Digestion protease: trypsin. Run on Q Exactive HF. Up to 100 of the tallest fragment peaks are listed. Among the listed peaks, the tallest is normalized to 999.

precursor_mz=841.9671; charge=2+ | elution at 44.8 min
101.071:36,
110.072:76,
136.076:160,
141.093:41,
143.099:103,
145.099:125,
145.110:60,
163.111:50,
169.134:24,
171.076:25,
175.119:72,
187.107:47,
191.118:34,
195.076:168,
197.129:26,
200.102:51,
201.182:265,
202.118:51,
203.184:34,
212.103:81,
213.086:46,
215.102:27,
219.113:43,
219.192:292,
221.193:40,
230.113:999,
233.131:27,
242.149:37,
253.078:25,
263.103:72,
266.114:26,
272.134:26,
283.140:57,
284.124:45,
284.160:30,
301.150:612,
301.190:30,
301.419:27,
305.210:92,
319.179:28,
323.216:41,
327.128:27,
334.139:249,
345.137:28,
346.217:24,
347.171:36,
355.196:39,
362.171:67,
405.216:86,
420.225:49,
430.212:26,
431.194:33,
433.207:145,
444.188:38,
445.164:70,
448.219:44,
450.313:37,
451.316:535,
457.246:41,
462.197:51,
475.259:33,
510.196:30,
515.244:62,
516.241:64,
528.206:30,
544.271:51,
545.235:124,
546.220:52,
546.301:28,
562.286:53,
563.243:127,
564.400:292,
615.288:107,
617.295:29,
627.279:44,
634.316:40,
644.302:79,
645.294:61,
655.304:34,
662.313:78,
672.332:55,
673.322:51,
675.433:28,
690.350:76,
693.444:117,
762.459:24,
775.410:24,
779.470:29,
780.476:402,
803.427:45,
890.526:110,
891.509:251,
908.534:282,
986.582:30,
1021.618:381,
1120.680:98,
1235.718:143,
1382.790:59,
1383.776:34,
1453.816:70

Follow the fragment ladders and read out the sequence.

The precursor ion (m/z 841.9671, charge 2+) has a neutral mass of 1681.920 Da.

y ladder (C-terminus first), start = water + proton (19.018):
y1 451.316: +432.298 = K(+304.21)
y2 564.400: +113.084 = L/I
y3 693.444: +129.044 = E
y4 780.476: +87.032 = S
y5 908.534: +128.058 = Q
y6 1021.618: +113.084 = L/I
y7 1120.680: +99.062 = V
y8 1235.718: +115.038 = D
y9 1382.790: +147.072 = F
y10 1453.816: +71.026 = A
Intact peptide (MH+) less the final y ion: 229.11 = possibly Q + T (order not shown)

b series read N-terminus first; origin at a proton (1.007):
b2 230.113: +229.106 = possibly Q + T (order not shown)
b3 301.150: +71.037 = A
b4 448.219: +147.069 = F
b5 563.243: +115.024 = D
b6 662.313: +99.070 = V

That gives [229.106 Da]AFDVLQSELK[iTRAQ8plex]; these steps do not settle the rest. Any L could be I.

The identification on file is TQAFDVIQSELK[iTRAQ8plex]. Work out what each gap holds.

Gap 229.106 -> TQ (229.106)
Total: 1681.919 Da calculated, 1681.920 Da from the precursor.

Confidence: very strong, 99%
Ions assigned:
230.113,b2
301.150,b3
451.316,y1
780.476,y4
1021.618,y6
564.400,y2
908.534,y5
891.509,y5-NH3
334.139,int. AFD
433.207,int. AFDV
1235.718,y8
563.243,b5
545.235,b5-H2O
693.444,y3
890.526,y5-H2O
1120.680,y7
305.210,cleaved tag
212.103,b2-H2O
644.302,b6-H2O
662.313,b6
263.103,int. FD
1453.816,y10
362.171,int. FDV
645.294,b6-NH3
1382.790,y9
283.140,b3-H2O
546.220,b5-NH3
202.118,a2
462.197,int. QAFD
200.102,int. QA
420.225,a4
187.107,int. DV-CO
213.086,b2-NH3
284.124,b3-NH3
448.219,b4
219.113,int. AF
634.316,a6
242.149,int. IQ
347.171,int. QAF
101.071,immonium Q
191.118,int. AF-CO
431.194,b4-NH3
675.433,y3-H2O
345.137,int. QSE
215.102,int. DV
327.128,int. QSE-H2O
430.212,b4-H2O
762.459,y4-H2O